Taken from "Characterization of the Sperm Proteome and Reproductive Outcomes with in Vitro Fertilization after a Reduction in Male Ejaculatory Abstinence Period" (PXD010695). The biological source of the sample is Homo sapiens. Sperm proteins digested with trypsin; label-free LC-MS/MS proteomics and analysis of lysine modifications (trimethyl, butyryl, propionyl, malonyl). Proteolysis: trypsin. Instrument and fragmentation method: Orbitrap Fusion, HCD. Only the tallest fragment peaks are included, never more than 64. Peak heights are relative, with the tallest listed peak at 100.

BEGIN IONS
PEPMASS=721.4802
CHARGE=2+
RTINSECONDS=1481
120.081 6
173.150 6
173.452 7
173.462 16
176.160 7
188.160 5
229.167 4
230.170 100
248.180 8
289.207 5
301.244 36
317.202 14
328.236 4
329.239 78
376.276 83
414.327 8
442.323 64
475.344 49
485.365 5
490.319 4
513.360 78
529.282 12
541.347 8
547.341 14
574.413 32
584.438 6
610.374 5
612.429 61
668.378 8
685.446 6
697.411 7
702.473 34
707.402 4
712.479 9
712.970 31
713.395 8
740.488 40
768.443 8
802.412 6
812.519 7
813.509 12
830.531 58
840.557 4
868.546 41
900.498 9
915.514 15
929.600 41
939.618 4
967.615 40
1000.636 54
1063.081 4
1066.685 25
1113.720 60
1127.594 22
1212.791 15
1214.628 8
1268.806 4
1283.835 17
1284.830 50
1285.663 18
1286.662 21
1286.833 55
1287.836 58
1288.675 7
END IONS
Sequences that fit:
  (+229.16)-VLAVQQVVK(+229.16) | 99%
Theoretical neutral mass: 1440.9434 Da | Precursor mass error: +1.7 ppm | Intensity explained: 69% | Bonds covered: 8 of 8 | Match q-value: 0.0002 | Organism: Homo sapiens | Neutral mass: 1440.946 Da
Fragment assignments: 230.17 [intact tag], 301.24 [a1], 329.24 [b1], 376.28 [y1], 414.33 [a2], 442.32 [b2], 475.34 [y2], 485.37 [a3], 513.36 [b3], 574.41 [y3], 584.44 [a4], 612.43 [b4], 685.45 [y4-NH3], 702.47 [y4], 712.48 [p-H2O^2+], 712.97 [p-NH3^2+], 740.49 [b5], 813.51 [y5-NH3], 830.53 [y5], 840.56 [a6], 868.55 [b6], 929.60 [y6], 939.62 [a7], 967.62 [b7], 1000.64 [y7], 1066.69 [b8], 1113.72 [y8]
Probably co-isolated: (+229.16)-SPDFASSFK(+229.16), charge 2, m/z 722.40; its peaks: 529.28 [b3], 610.37 [y3], 697.41 [y4], 768.44 [y5], 915.51 [y6], 1127.59 [y8]